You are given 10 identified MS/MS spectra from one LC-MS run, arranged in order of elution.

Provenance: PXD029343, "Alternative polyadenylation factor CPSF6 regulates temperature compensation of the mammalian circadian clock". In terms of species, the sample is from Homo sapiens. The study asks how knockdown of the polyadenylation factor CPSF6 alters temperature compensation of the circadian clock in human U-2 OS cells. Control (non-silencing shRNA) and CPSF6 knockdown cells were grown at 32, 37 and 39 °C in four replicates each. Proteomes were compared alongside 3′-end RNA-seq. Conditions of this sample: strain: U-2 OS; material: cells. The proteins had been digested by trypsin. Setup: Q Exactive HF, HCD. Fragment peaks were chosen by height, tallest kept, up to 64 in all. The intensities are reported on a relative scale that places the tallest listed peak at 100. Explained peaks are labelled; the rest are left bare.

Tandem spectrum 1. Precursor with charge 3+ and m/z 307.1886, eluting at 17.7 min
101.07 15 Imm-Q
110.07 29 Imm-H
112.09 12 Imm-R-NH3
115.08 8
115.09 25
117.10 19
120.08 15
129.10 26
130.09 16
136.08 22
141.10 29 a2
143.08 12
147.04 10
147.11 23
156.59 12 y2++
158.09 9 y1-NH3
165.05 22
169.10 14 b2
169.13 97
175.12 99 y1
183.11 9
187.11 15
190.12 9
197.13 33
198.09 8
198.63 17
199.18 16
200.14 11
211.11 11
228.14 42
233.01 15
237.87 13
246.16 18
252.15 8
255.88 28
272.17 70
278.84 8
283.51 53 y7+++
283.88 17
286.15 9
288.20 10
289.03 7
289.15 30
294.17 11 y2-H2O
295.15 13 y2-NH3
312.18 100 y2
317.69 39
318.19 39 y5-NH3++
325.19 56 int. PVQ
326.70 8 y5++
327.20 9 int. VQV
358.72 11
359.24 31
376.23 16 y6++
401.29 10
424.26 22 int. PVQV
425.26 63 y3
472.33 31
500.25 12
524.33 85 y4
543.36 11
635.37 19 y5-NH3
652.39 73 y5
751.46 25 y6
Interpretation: APVQVIHR (confident, 99%)

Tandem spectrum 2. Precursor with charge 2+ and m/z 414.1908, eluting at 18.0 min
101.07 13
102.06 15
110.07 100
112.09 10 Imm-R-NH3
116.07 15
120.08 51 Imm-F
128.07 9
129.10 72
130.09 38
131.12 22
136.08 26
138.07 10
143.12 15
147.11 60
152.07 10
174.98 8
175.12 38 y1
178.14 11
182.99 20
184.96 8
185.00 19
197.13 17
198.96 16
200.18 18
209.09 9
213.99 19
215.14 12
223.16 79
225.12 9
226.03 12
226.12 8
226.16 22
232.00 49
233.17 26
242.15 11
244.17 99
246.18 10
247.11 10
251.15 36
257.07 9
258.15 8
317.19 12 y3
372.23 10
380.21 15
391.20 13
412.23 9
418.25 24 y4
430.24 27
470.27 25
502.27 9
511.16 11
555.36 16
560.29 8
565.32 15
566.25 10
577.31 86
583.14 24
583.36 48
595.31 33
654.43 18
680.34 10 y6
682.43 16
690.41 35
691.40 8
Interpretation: M[Oxidation]DFTAAR (fairly confident, 90%)

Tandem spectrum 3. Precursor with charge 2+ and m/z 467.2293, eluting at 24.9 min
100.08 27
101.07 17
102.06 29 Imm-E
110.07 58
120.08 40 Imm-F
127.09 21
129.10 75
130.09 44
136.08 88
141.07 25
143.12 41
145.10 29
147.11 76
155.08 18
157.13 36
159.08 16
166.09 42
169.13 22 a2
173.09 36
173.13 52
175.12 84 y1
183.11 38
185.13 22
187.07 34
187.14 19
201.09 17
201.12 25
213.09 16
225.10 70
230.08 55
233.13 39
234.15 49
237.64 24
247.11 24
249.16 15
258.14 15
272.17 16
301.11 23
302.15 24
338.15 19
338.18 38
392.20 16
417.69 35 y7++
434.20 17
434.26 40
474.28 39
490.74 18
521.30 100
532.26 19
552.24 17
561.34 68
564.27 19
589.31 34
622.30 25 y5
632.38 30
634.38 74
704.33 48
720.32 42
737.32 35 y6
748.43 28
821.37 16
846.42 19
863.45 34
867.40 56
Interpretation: VPDGFENR (fairly confident, 90%)
Probably mixed in: ATVM[Oxidation]LYDDGNKR/3 at m/z 466.90, with 173.09 b2; 474.28 y4; 589.31 y5; 704.33 y6; 867.40 y7

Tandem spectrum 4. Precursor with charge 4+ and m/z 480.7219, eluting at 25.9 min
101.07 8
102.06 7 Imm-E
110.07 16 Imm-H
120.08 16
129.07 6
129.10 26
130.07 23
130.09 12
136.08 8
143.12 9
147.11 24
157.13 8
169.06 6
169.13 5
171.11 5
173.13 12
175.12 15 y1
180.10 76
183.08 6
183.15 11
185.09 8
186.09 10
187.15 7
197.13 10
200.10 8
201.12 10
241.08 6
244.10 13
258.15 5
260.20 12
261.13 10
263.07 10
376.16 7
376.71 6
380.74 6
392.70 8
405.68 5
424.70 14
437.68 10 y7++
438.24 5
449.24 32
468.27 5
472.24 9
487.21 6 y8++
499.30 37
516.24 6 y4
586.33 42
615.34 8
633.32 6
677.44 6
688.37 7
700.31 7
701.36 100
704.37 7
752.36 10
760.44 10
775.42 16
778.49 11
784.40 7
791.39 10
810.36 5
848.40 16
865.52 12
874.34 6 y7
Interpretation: KVEWTSDTVDNEHM[Oxidation]GR (fairly confident, 90%)

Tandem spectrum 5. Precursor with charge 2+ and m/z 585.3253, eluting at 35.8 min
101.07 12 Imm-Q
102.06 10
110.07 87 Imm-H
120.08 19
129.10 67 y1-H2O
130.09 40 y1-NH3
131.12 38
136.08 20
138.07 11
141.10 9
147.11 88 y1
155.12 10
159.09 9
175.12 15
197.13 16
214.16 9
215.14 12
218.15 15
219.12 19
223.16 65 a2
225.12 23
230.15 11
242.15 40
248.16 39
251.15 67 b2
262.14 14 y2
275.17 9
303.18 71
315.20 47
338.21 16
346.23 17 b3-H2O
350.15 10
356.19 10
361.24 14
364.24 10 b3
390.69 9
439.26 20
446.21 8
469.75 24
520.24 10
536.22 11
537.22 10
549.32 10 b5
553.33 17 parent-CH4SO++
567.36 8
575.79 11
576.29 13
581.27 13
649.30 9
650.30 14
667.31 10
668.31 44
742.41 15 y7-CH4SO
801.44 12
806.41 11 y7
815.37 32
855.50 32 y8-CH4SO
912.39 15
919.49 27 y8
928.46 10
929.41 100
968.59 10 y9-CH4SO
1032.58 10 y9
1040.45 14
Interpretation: HLIGQVM[Oxidation]IDK (confident, 99%)
Probably mixed in: LQNFSYDQR/2 at m/z 585.79, with 175.12 y1; 242.15 b2; 303.18 y2; 356.19 b3; 581.27 y4; 668.31 y5; 815.37 y6; 929.41 y7

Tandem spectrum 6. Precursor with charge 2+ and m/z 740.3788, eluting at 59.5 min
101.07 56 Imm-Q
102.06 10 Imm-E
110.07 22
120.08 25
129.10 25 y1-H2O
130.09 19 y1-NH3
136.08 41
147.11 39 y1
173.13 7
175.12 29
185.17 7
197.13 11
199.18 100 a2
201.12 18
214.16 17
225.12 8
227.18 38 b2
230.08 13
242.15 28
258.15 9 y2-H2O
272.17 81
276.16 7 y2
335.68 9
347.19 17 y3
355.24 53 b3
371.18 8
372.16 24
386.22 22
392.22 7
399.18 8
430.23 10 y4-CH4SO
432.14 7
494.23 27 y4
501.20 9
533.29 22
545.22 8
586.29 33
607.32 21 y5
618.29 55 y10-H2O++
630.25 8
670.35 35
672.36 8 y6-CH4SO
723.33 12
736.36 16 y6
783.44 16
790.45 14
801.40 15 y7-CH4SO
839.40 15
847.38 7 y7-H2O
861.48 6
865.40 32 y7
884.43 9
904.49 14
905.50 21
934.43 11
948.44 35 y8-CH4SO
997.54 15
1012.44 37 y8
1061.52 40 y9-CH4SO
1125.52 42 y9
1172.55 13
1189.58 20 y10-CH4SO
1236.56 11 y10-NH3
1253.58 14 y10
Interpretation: LIQLM[Oxidation]EEIM[Oxidation]AEK (confident, 99%)

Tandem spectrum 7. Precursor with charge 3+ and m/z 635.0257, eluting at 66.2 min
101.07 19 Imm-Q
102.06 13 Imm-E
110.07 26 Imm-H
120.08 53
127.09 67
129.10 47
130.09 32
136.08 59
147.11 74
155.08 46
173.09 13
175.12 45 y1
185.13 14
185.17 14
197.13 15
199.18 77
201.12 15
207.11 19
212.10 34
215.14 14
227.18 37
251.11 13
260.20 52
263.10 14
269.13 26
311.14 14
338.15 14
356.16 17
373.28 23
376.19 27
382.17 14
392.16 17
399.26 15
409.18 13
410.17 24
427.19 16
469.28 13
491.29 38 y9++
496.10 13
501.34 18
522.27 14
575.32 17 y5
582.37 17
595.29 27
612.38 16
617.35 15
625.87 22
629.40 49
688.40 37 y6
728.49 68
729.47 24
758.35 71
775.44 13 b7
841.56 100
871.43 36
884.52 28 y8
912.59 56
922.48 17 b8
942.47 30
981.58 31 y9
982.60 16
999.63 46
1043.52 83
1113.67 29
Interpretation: SPLHLVQM[Oxidation]PPVIVETAR (fairly confident, 90%)
Probably mixed in: GPNSALVQQLIK/2 at m/z 634.38, with 147.11 y1; 155.08 b2; 260.20 y2; 269.13 b3; 356.16 b4; 373.28 y3; 427.19 b5; 501.34 y4; 629.40 y5; 841.56 y7; 912.59 y8; 999.63 y9; 1113.67 y10

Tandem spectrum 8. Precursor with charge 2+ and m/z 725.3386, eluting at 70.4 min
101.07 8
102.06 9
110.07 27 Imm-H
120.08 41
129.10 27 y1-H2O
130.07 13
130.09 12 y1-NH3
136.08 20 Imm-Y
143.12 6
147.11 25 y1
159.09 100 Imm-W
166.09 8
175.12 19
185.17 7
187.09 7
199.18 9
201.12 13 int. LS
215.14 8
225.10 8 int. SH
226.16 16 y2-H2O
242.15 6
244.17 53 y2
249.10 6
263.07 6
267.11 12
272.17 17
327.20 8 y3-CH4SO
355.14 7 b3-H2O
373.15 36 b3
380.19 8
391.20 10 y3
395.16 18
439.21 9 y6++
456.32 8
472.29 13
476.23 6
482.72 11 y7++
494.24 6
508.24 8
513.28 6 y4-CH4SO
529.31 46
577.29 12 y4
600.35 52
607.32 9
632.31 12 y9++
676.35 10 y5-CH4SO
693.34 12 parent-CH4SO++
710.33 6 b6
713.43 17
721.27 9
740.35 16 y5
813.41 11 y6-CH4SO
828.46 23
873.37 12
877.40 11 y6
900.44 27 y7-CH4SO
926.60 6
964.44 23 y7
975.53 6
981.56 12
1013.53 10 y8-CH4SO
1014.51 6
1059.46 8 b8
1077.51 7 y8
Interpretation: ADWLSHYWM[Oxidation]PK (confident, 99%)

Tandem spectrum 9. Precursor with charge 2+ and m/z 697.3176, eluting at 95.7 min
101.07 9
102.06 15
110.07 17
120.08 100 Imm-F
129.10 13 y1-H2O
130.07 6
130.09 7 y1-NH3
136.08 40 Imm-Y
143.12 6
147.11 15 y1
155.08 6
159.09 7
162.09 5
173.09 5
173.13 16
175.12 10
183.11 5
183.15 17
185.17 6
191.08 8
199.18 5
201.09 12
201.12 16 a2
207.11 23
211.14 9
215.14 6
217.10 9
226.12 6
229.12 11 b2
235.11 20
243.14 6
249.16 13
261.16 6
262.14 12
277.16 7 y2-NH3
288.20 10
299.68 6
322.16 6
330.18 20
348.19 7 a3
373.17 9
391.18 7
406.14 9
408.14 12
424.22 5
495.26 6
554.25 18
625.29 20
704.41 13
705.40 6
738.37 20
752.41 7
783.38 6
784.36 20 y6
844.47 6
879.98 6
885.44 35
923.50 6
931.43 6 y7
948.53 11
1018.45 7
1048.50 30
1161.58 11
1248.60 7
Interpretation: LDFSFPDDYFK (fairly confident, 90%)

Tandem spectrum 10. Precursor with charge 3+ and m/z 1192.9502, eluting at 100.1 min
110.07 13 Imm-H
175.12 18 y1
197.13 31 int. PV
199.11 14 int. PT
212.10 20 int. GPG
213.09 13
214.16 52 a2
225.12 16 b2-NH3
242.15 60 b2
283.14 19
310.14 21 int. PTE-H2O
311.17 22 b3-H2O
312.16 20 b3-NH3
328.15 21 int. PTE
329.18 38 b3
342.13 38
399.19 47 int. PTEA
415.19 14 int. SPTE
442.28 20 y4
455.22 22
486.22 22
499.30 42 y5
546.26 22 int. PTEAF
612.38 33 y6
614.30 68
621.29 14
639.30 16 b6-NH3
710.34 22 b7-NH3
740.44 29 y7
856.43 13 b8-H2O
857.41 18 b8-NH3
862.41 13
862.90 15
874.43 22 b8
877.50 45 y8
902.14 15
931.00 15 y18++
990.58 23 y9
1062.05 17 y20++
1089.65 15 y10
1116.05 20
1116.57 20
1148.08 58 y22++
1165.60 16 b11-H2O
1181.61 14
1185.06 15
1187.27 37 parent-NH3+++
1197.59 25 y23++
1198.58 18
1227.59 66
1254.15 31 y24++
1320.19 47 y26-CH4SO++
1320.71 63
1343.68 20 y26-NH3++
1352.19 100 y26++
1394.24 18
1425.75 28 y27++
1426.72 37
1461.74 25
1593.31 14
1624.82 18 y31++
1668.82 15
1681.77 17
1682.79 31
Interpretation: QLSPTEAFPVLVGDM[Oxidation]DNSGSLNAQVIHQLGPGLR (confident, 99%)